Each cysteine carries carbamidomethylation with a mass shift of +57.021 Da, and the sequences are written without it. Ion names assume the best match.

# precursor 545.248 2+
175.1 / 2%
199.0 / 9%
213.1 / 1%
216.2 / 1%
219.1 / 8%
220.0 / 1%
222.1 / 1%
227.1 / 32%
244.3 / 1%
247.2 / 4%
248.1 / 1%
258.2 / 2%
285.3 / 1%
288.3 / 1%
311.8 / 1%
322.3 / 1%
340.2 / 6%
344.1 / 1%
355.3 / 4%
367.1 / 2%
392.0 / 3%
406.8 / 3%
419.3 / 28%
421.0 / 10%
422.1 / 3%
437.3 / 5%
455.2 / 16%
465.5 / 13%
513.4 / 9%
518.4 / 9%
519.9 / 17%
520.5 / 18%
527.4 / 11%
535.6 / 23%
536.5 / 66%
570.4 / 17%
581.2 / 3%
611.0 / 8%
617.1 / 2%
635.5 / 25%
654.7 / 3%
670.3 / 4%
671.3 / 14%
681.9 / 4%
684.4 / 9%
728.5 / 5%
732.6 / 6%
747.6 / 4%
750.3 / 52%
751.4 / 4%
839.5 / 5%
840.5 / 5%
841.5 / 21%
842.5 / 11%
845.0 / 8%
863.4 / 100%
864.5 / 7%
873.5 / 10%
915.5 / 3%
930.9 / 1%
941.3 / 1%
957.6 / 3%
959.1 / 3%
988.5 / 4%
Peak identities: 863.4: y7+, 536.5: precursor-H2O++, 750.3: y6+, 227.1: b2+, 419.3: y3+, 635.5: y5+, 520.5: y4+, 570.4: b5+, 455.2: b4+, 671.3: b6+, 199.0: a2+, 864.5: y7+ M+1, 340.2: b3+, 437.3: b4-H2O+, 751.4: y6+ M+1, 915.5: b8+, 175.1: y1+
Candidate: [+26.0157]-AELDDTPM[+15.9949]R [good, 85%]
Share of listed intensity explained: 61%
Bond coverage: 6 of 8
Protein's organism: Homo sapiens
Neutral mass: 1088.481 Da
Order not shown by the fragments: A1-E2, P7-M8

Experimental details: The sample was taken from Homo sapiens. The sample: strain: MCF-7; material: cells; extract: immunoprecipitate, in-gel trypsin digest. Digestion protease: trypsin. The fragment scans are low resolution (about ±0.5 m/z).